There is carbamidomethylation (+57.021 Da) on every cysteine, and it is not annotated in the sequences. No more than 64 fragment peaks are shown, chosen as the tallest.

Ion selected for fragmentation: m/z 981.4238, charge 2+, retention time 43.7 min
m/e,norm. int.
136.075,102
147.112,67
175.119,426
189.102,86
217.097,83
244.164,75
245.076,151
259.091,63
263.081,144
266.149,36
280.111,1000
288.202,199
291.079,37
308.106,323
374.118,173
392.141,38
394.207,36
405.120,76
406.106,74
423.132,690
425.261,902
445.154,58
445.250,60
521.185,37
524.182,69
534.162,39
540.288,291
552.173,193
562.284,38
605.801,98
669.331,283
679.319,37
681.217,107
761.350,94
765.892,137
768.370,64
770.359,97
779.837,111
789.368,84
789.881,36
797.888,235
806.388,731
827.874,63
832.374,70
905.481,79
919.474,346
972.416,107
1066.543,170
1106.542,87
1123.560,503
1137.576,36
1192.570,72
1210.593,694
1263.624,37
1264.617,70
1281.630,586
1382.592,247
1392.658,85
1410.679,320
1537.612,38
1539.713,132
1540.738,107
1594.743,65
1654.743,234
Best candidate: CFDEEASGFIHEDHLR
Certainty: near certain, 99%
Modifications: only the fixed ones | Theoretical neutral mass: 1960.8374 Da | Precursor mass error: -2.2 ppm | Share of listed intensity explained: 81% | Protein's organism: Homo sapiens | Order not fixed by the main ion series: C1-F2
What each peak is: 175.12 y1, 245.08 internal DE, 259.09 internal EE, 280.11 a2, 288.20 y2, 308.11 b2, 374.12 internal DEE, 392.14 internal FDE, 405.12 b3-H2O, 423.13 b3, 425.26 y3, 445.15 internal DEEA, 521.19 internal FDEE, 524.18 a4, 534.16 b4-H2O, 540.29 y4, 552.17 b4, 562.28 y9^2+, 605.80 y10^2+, 669.33 y5, 681.22 b5, 761.35 y13-H2O^2+, 770.36 y13^2+, 789.37 y6-NH3, 806.39 y6, 827.87 y14^2+, 919.47 y7, 972.42 prec-H2O^2+, 1066.54 y8, 1106.54 y9-NH3, 1123.56 y9, 1210.59 y10, 1263.62 y11-H2O, 1281.63 y11, 1392.66 y12-H2O, 1410.68 y12, 1539.71 y13, 1654.74 y14

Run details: The sample was obtained from Homo sapiens. Fragmentation: HCD.